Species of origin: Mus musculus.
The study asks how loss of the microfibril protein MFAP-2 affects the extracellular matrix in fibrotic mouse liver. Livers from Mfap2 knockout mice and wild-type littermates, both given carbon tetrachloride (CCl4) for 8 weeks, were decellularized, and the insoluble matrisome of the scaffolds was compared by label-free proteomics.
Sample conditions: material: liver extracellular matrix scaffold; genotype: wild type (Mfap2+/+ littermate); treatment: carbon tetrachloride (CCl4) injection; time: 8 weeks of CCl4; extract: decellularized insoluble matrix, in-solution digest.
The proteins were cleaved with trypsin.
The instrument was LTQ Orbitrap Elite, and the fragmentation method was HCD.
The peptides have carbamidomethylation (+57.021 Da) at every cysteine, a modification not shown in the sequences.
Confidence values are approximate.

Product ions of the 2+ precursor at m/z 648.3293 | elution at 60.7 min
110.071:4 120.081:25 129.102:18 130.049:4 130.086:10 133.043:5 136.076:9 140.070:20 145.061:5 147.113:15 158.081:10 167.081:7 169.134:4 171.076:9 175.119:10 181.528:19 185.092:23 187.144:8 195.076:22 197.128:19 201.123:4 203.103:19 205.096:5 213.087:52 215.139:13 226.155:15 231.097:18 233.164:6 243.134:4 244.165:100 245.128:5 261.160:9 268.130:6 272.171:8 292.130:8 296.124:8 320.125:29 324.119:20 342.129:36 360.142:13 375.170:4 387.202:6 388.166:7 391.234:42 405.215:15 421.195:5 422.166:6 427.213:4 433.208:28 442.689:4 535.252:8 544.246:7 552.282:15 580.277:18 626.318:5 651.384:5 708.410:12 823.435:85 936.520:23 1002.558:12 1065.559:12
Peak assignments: 147.113: y1 +K; 244.165: y2 +P; 391.234: y3 +F; 651.384: y5 +FL; 708.410: y6 +G; 823.435: y7 +N(+0.98); 936.520: y8 +I; 1065.559: y9 +E; 231.097: b2 +ET; 360.142: b3 +E; 129.102: y1-H2O; 130.086: y1-NH3; 226.155: y2-H2O; 213.087: b2-H2O; 342.129: b3-H2O; 203.103: a2; 205.096: internal-GF; 215.139: internal-EI-CO; 233.164: internal-FL-CO; 243.134: internal-EI; 245.128: internal-FP; 261.160: internal-FL; 320.125: internal-N(+0.98)GF; 433.208: internal-IN(+0.98)GF; 120.081: imm F
ID: ETEIN(+0.98)GFLFPK
Certainty: 0.99
Modified residues: deamidation on N5 | Molecular formula: C61H90N12O19 | Theoretical neutral mass: 1294.6445 Da | Precursor error: -0.4 ppm | Explained intensity: 63% | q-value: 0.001 | Protein match: Sterol 26-hydroxylase, mitochondrial (Cyp27a1, Q9DBG1) | Position in protein: 413-423 | Organism: Mus musculus | Order not shown by the fragments: E1-T2, F7-L8